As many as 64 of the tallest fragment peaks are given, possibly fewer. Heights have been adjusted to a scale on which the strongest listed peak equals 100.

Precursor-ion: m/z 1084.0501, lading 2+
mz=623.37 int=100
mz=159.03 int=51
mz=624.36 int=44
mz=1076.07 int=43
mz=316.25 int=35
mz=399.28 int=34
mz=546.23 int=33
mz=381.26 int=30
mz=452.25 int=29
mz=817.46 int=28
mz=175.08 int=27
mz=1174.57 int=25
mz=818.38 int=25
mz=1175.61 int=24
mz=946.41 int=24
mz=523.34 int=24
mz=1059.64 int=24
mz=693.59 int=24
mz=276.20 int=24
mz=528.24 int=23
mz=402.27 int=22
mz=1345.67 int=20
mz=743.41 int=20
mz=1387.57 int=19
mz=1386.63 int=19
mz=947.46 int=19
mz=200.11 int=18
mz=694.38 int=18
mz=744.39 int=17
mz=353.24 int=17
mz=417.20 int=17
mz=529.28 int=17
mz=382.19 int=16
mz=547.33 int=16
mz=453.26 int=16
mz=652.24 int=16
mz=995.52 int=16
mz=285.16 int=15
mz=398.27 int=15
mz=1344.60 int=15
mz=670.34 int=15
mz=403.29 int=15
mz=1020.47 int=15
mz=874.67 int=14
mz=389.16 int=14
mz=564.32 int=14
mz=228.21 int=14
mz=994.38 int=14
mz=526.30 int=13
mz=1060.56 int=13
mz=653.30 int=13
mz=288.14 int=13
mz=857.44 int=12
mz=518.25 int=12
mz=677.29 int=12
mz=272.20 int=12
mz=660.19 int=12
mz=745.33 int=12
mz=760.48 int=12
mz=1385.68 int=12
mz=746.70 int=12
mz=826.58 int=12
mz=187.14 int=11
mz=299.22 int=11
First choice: QVGLAAEIPFFHNPEDQVR [99%]
Modified residues: none
Chemical formula: C98H147N27O29
Monoisotopic mass: 2166.0858 Da
Precursor error: -0.1 ppm
Explained intensity: 22%
Backbone bonds with an ion: 9 of 18
Protein: Uncharacterized protein (SPN3US_0061, G5DEF4)
Protein's organism: Salmonella phage
Residues the ladder does not order: Q1-V2, A5-I8, P9-F11, P14-D16, Q17-V18
Ion assignments:
m/z 175.08: y1
m/z 200.11: a2
m/z 228.21: b2
m/z 285.16: b3
m/z 381.26: b4-NH3
m/z 398.27: b4
m/z 402.27: y3
m/z 452.25: b5-NH3
m/z 523.34: b6-NH3
m/z 652.24: b7-NH3
m/z 693.59: y11(2+)
m/z 743.41: y6
m/z 857.44: y7
m/z 994.38: y8
m/z 1385.68: y11

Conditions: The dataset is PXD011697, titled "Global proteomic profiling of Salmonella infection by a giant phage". The sample material stems from Salmonella phage SPN3US. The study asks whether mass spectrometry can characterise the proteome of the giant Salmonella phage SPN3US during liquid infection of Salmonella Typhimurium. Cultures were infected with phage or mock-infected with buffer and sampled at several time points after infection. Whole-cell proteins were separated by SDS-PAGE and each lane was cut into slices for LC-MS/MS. Sample conditions: material: cells; medium: M9CA medium with glucose. Proteolysis was carried out with trypsin. The instrument in this experiment was Orbitrap Fusion Lumos. MS2 resolution: low (0.5 m/z tolerance).